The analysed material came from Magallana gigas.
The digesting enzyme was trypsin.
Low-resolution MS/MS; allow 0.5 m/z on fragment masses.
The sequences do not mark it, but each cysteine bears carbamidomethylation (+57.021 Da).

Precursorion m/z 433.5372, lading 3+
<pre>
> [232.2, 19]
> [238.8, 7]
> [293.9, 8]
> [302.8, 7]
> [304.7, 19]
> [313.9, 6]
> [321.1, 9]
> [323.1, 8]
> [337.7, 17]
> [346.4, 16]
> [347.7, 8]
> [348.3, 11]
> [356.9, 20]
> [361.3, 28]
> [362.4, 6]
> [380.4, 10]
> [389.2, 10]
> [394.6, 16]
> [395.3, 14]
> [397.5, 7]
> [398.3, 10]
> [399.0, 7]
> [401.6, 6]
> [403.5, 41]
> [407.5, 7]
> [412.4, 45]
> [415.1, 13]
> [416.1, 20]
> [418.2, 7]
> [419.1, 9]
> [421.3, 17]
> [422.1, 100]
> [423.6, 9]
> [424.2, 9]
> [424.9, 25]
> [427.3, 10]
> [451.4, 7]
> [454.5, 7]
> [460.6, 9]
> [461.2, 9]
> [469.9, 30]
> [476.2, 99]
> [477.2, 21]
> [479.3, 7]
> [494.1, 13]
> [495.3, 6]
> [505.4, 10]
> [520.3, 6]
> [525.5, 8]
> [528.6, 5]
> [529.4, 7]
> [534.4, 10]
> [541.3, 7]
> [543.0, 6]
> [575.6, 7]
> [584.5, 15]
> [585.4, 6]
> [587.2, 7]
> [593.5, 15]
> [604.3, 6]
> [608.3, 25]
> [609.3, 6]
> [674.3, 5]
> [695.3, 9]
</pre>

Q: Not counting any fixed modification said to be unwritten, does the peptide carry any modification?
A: No, none to report.

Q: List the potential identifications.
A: IEHVESQDEGR, probability 0.99

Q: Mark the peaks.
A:
m/z 232.2: y2
m/z 302.8: y5^2
m/z 304.7: b5^2
m/z 346.4: y6^2
m/z 348.3: b6^2
m/z 361.3: y3
m/z 362.4: y3 isotope
m/z 380.4: b3
m/z 403.5: b7-18^2
m/z 412.4: b7^2
m/z 469.9: b8^2
m/z 476.2: y4
m/z 477.2: y4 isotope
m/z 479.3: b4
m/z 534.4: b9^2
m/z 593.5: y10^2
m/z 604.3: y5
m/z 608.3: b5
m/z 609.3: b5 isotope
m/z 695.3: b6

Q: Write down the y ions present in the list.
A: y2, y3, y4, y5, y6 and y10.

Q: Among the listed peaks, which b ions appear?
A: b3, b4, b5, b6, b7, b8 and b9.